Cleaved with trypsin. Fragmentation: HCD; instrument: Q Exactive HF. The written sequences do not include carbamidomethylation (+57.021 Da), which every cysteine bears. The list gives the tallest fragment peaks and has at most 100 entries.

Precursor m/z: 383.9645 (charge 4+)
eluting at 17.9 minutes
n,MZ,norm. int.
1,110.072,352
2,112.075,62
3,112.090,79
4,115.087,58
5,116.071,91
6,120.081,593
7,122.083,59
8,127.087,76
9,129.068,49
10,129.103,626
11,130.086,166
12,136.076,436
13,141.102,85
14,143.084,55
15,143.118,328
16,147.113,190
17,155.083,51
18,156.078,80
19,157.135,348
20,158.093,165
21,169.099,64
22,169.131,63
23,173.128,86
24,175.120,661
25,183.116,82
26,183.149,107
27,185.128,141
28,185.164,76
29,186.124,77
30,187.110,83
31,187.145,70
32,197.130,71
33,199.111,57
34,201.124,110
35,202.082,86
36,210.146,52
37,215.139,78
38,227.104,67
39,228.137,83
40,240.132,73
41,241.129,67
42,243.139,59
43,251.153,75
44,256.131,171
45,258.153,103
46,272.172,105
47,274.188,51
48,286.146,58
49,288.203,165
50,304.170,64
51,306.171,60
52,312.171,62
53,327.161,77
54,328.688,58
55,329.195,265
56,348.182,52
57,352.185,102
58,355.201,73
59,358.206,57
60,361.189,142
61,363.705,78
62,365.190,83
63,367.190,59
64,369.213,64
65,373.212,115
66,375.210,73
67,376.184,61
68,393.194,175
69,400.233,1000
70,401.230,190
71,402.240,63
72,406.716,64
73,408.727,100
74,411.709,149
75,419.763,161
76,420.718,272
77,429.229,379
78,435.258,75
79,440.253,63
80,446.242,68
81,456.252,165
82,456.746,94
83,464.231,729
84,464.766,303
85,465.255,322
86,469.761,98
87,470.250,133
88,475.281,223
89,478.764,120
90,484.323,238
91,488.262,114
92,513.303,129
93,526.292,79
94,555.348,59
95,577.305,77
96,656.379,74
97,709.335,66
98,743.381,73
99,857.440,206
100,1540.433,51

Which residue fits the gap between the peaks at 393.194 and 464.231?
Measured gap 71.037 versus residue mass 71.037: a match to alanine (A).

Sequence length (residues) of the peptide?
13 amino acid residues.

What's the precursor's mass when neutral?
Neutral mass: 1531.829 Da; formula: (m/z − 1.00728) × 4.

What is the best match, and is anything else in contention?
1) KREELSNVLAAM(+15.99)R, probability 0.99

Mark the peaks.
y1 175.12; y3 393.19; y4 464.23; b5 656.38; b5 2+ 328.69; b7 857.44; b7 2+ 429.23; b8 2+ 478.76; y1-NH3 158.09; y3-CH4SO 329.20; y4-CH4SO 400.23; b3-NH3 2+ 199.11; b7-NH3 2+ 420.72; b8-H2O 2+ 469.76; b8-NH3 2+ 470.25

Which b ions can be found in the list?
b5, b7 and b8.

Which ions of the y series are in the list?
y1, y3 and y4.

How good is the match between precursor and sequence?
The calculated value is m/z 383.9608, and the resulting error is +9.7 ppm.